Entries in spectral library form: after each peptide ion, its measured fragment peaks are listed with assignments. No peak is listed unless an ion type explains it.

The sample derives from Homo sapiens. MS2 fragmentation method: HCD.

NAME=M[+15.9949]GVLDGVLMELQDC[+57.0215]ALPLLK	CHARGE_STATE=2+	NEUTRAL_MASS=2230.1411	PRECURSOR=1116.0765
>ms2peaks
177.069 <1097>(a2) 183.149 <1171>(internal LP-CO) 205.064 <3773>(b2) 211.143 <2203>(internal LP) 260.196 <1729>(y2)
276.137 <2712>(a3) 286.139 <1272>(internal LDG) 304.132 <7357>(b3) 324.227 <1181>(internal LPL) 385.208 <799>(internal GVLD)
470.333 <10000>(y4) 487.258 <754>(internal LMEL) 583.418 <1125>(y5) 654.458 <1073>(y6) 670.327 <789>(b7-H2O)
688.335 <1080>(b7) 929.525 <1294>(y8) 1057.582 <1596>(y9) 1061.510 <759>(b10) 1170.670 <1186>(y10)
1299.712 <1806>(y11) 1430.750 <2261>(y12) 1543.822 <3539>(y13) 1814.970 <1228>(y16)
Estimated confidence: firm

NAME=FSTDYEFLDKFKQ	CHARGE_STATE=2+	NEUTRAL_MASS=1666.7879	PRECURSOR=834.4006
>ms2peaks
120.081 <7549>(imm. F) 136.076 <3523>(imm. Y) 207.113 <4380>(a2) 217.097 <1388>(b2-H2O) 235.107 <3860>(b2)
244.128 <1295>(internal DK) 275.171 <3064>(y2) 293.112 <1479>(internal YE) 304.114 <1473>(internal STD) 318.144 <2404>(b3-H2O)
380.144 <1318>(internal TDY) 422.239 <4080>(y3) 433.171 <1171>(b4-H2O) 451.182 <2859>(b4) 504.283 <1388>(internal FLDK)
550.335 <4656>(y4) 596.229 <1163>(b5-H2O) 609.312 <2522>(y9++) 665.361 <4971>(y5) 666.826 <1779>(y10++)
708.345 <2612>(y11-H2O++) 717.352 <5034>(y11++) 760.863 <2469>(y12++) 778.443 <4871>(y6) 825.395 <1324>(parent-H2O++)
925.514 <10000>(y7) 1036.543 <1423>(y8-H2O) 1054.555 <8374>(y8) 1217.619 <5249>(y9) 1332.638 <2844>(y10)
Estimated confidence: firm

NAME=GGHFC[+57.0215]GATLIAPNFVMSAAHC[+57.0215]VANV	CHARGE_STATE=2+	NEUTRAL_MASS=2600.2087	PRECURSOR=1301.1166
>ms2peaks
224.114 <1203>(a3) 234.099 <1797>(b3-H2O) 252.109 <10000>(b3) 285.135 <1020>(internal HF) 298.098 <1528>(internal HC[+57.0215])
359.171 <1804>(internal PNF) 371.183 <2515>(a4) 399.178 <3967>(b4) 468.202 <1220>(internal AHC[+57.0215]V) 531.213 <1455>(a5)
559.209 <2710>(b5) 616.232 <1198>(b6) 659.273 <1660>(a7) 687.267 <3979>(b7) 699.326 <3674>(y6)
770.308 <3076>(b8-H2O) 770.367 <1261>(y7) 788.313 <3599>(b8) 873.406 <1448>(a9) 883.387 <3623>(b9-H2O)
901.401 <3337>(b9) 996.470 <1289>(b10-H2O) 1014.482 <4353>(b10) 1059.473 <1732>(y10) 1085.523 <4595>(b11)
1516.708 <2832>(y14) 1517.706 <3252>(y14 M+1) 1587.744 <2300>(y15)
Estimated confidence: firm

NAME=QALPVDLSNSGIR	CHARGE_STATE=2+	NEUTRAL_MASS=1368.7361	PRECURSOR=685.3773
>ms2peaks
101.072 <315>(a1) 169.134 <873>(internal PV-CO) 172.108 <707>(a2) 175.119 <480>(y1) 182.093 <873>(b2-H2O)
183.077 <300>(b2-NH3) 197.129 <431>(internal PV) 200.103 <2499>(b2) 295.177 <853>(b3-H2O) 296.161 <831>(b3-NH3)
312.155 <565>(internal PVD) 313.187 <3418>(b3) 529.286 <2898>(y10++) 585.828 <1024>(y11++) 633.333 <1066>(y6)
676.371 <2671>(parent-H2O++) 746.417 <1181>(y7) 861.444 <2352>(y8) 960.513 <691>(y9) 1057.565 <10000>(y10)
1170.649 <1144>(y11)
Estimated confidence: firm